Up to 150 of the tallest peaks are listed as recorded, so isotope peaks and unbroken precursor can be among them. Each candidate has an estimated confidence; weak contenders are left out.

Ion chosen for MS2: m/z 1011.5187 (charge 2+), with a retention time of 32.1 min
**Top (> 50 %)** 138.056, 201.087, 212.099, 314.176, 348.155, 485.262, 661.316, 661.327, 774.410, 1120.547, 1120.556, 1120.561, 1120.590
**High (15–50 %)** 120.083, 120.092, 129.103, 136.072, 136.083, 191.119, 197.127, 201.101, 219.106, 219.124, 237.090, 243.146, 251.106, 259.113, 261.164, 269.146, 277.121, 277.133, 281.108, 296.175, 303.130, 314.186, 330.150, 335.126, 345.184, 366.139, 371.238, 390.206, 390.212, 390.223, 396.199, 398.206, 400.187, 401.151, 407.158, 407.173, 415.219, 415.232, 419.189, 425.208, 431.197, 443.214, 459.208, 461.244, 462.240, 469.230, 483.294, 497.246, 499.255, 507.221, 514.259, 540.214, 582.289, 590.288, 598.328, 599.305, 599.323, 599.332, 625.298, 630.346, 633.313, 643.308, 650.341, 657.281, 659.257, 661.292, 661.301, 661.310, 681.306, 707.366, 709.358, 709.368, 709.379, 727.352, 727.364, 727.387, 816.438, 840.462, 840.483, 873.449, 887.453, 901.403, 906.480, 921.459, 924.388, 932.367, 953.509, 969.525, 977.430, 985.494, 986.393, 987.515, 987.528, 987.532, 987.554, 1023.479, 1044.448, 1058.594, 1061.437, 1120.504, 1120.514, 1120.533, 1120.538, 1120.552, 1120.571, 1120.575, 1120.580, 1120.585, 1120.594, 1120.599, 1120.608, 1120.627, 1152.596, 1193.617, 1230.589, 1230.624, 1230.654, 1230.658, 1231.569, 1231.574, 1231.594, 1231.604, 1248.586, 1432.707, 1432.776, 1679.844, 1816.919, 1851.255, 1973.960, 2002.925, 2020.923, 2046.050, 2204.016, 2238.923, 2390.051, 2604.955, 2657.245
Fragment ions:
- 281.108: y(2) +FD
- 650.341: y(5) +KQL
- 707.366: y(6) +G
- 1120.561: y(10)
- 201.087: b(2) +AE
- 314.176: b(3) +L
- 443.214: b(4) +E
- 590.288: b(5) +F
- 661.316: b(6) +A
- 774.410: b(7) +I
- 633.313: y(5)-NH3
- 1230.624: y(11)-H2O
- 1231.594: y(11)-NH3
- 425.208: b(4)-H2O
- 643.308: b(6)-H2O
- 415.219: a(4)
- 120.083: Imm-F
Peptide: AELEFAIQPNTTGKQLFD (confidence 99%)
Mods: none
Formula: C91H140N22O30
Error: +6.1 ppm
Matched intensity: 16%
Bonds covered: 10 of 17
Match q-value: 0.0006
Observed mass: 2021.023 Da

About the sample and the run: Derived from Homo sapiens. Experimental condition: run type: fraction series; strain: IHW09090; material: HLA-homozygous B lymphoblastoid cells; medium: RPMI with 15% fetal bovine serum and sodium pyruvate; extract: HLA-DQ-bound peptides (SPVL3 antibody affinity eluate); fraction: RP-HPLC fraction 23. The workflow contained no protease digestion step. Spectra from TripleTOF 5600.